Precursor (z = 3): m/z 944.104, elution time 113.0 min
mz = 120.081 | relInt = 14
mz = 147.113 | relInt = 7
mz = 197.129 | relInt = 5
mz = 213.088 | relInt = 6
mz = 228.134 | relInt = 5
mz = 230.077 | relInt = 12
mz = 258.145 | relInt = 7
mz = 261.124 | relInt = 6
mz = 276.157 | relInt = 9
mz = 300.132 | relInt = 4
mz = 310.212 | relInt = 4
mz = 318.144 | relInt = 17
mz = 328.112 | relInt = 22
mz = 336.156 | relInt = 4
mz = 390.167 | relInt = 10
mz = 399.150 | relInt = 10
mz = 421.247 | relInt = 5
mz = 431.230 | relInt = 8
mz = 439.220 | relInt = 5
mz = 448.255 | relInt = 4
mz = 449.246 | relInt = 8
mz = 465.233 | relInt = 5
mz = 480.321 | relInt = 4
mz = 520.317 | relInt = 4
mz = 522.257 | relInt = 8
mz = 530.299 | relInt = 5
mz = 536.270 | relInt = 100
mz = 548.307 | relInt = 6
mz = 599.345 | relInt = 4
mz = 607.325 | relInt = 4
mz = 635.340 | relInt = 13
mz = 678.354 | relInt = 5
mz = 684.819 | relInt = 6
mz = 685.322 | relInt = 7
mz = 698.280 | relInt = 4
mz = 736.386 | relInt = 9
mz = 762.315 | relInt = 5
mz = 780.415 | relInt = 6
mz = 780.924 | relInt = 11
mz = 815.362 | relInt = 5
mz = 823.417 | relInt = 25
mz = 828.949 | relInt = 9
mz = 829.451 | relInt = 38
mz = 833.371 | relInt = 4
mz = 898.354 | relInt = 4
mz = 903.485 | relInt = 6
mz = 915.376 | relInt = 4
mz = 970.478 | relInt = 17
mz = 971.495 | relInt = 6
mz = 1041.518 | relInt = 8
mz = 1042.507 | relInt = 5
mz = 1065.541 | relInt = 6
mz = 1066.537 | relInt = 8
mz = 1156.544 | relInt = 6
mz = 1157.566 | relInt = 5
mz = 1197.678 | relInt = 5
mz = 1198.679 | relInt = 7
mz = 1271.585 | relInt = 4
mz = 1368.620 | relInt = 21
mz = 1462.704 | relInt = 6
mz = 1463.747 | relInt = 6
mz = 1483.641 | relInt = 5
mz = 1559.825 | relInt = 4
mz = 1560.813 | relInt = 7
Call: FSTLVQNLNDNTDPDDAFSTVPYEK, confident
PTMs: none
Molecular formula: C124H184N30O46
Calculated mass: 2829.2981 Da
Matched intensity: 67%
Bond coverage: 17 of 24
Order not shown by the fragments: F1-T3, Q6-L8, N9-T12
Peak labels: 120.081 (Imm-F), 147.113 (y1), 197.129 (int(VP)), 213.088 (int(DP)), 228.134 (int(VQ)), 230.077 (int(ND)), 258.145 (y2-H2O), 261.124 (int(PY)), 276.157 (y2), 318.144 (b3-H2O), 328.112 (int(DPD)), 336.156 (b3), 390.167 (int(PYE)), 399.150 (int(PDDA)), 421.247 (a4), 431.230 (b4-H2O), 439.220 (y3), 449.246 (b4), 530.299 (b5-H2O), 536.270 (y4), 548.307 (b5), 635.340 (y5), 684.819 (y12^2), 685.322 (y12^2 13C), 736.386 (y6), 823.417 (y7), 903.485 (b8), 970.478 (y8), 1041.518 (y9), 1156.544 (y10), 1271.585 (y11), 1368.620 (y12), 1462.704 (b13), 1483.641 (y13)

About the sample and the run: Protease used: trypsin. Acquired with HCD fragmentation.